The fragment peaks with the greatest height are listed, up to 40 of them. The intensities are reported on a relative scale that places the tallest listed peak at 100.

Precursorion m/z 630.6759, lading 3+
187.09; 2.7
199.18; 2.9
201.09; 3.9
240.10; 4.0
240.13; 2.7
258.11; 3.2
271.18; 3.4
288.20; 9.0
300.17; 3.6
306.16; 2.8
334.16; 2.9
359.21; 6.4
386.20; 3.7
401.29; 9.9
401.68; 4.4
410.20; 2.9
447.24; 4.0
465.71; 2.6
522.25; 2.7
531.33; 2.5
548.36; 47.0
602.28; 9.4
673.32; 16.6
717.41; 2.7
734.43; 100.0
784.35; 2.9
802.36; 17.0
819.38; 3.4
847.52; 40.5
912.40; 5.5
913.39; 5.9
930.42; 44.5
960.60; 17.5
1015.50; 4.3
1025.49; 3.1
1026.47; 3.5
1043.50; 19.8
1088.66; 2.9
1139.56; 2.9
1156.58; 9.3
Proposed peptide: KEQTDAEQLLWFLLR
Chance of being right: 99%
Formula: C87H136N22O25 | Theoretical neutral mass: 1889.0047 Da | Precursor mass error: +0.6 ppm | Organism: Chlorobaculum tepidum | Observed mass: 1889.006 Da | Order not fixed by the main ion series: K1-Q3, T4-D5, L14-R15
Fragment matches: 734.43 y5, 548.36 y4, 930.42 b8, 847.52 y6, 1043.50 b9, 960.60 y7, 802.36 b7, 673.32 b6, 401.29 y3, 602.28 b5, 1156.58 b10, 288.20 y2, 359.21 y5-NH3²⁺, 913.39 b8-NH3, 912.40 b8-H2O, 401.68 b7²⁺, 1015.50 a9, 240.10 internal EQ-H2O, 447.24 internal LWF, 201.09 internal AE, 386.20 b3, 300.17 internal LW, 1026.47 b9-NH3, 271.18 y2-NH3, 258.11 internal EQ, 1025.49 b9-H2O, 1139.56 b10-NH3, 1088.66 y8, 334.16 internal WF, 784.35 b7-H2O, 306.16 internal WF-CO, 717.41 y5-NH3, 522.25 b9²⁺, 240.13 b2-H2O, 465.71 b8²⁺, 531.33 y4-NH3

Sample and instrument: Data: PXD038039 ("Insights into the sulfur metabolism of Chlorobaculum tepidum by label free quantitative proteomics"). The sample was taken from Chlorobaculum tepidum TLS. Sample details: material: whole cell lysate; time: 40 hours post incubation. The digest was prepared with trypsin. Which fragmentation method? HCD.